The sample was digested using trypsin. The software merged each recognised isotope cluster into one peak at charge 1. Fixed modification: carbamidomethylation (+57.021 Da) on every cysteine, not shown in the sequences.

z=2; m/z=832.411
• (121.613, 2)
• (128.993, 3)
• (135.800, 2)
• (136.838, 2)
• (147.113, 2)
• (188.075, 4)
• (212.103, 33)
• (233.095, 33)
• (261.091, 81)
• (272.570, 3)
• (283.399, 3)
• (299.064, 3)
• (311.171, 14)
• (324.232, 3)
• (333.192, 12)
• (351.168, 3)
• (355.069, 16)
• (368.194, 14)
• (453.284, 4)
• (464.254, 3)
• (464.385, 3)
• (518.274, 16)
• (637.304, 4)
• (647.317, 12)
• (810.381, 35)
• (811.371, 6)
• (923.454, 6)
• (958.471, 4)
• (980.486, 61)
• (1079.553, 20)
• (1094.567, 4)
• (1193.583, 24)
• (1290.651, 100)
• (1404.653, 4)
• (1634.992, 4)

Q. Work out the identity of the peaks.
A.
* 147.113 = y1+
* 333.192 = y2+
* 518.274 = y4+
* 647.317 = y5+
* 810.381 = y6+
* 923.454 = y7+
* 980.486 = y8+
* 1079.553 = y9+
* 1193.583 = y10+
* 1290.651 = y11+
* 261.091 = b2+
* 233.095 = a2+
* 212.103 = int(PN)
* 311.171 = int(PNV)
* 368.194 = int(PNVG)

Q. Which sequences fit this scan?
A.
#1 MEIPNVGIYEGQWK - 0.99

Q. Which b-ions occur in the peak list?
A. b2.

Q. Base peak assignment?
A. Ion: y11+. m/z: 1290.651. Corresponds to the last 11 residues (PNVGIYEGQWK), charge 1+.

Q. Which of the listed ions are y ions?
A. y1, y2, y4, y5, y6, y7, y8, y9, y10 and y11.

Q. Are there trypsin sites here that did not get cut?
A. The peptide contains none.